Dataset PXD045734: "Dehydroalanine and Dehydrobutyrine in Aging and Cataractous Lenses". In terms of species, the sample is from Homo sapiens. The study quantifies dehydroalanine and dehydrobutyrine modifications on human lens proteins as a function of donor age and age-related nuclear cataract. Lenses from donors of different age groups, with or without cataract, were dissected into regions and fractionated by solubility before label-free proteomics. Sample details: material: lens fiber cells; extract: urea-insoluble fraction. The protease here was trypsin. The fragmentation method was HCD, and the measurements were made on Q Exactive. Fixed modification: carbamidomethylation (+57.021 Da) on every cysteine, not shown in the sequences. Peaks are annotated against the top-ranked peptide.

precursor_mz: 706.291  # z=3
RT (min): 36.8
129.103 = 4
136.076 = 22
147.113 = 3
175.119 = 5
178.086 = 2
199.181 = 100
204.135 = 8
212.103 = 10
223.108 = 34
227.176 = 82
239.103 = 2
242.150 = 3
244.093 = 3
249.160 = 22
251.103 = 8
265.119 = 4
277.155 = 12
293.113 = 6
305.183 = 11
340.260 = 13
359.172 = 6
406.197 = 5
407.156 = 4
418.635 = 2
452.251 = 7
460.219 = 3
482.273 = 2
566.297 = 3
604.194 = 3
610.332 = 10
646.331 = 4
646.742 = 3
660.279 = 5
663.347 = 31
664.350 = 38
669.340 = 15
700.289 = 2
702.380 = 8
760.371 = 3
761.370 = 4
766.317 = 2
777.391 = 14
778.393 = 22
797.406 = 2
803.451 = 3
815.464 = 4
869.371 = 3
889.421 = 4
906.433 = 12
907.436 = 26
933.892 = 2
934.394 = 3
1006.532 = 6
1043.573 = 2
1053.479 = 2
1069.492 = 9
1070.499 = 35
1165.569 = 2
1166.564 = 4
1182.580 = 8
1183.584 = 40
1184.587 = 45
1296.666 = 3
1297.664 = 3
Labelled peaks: -
Candidates, best first: no confident match
Observed mass: 2115.851 Da